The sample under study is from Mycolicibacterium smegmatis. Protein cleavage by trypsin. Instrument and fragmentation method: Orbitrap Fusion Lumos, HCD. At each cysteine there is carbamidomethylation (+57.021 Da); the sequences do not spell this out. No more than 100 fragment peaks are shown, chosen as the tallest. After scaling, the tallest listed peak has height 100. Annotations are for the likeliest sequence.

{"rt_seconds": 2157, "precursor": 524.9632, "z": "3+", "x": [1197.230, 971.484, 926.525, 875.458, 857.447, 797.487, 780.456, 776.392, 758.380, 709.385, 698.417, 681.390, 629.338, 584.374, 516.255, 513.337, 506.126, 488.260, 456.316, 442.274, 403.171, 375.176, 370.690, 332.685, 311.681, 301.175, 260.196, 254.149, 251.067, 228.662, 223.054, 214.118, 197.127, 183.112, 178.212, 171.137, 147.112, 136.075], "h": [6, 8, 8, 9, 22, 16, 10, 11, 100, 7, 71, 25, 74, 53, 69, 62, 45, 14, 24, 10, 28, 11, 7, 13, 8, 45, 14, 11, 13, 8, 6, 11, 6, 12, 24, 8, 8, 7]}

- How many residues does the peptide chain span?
  Length: 15 residues.

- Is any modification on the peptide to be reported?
  Nope.

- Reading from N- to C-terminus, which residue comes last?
  Lysine, written K.

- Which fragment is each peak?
  * 147.112 = y_1
* 260.196 = y_2
* 456.316 = y_4
* 228.662 = y_4^2
* 513.337 = y_5
* 584.374 = y_6
* 698.417 = y_7
* 797.487 = y_8
* 926.525 = y_9
* 776.392 = b_7
* 875.458 = b_8
* 681.390 = y_7-NH3
* 780.456 = y_8-NH3
* 403.171 = b_4-H2O
* 516.255 = b_5-H2O
* 629.338 = b_6-H2O
* 758.380 = b_7-H2O
* 857.447 = b_8-H2O
* 971.484 = b_9-H2O
* 197.127 = internal PV
* 214.118 = internal VN
* 254.149 = internal GPV

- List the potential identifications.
  EPGHLIEVNAGPVLK (99%)

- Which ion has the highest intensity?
  The ion at m/z 758.380 is b_7-H2O, corresponding to the first 7 residues (EPGHLIE), charge 1+ after loss of water.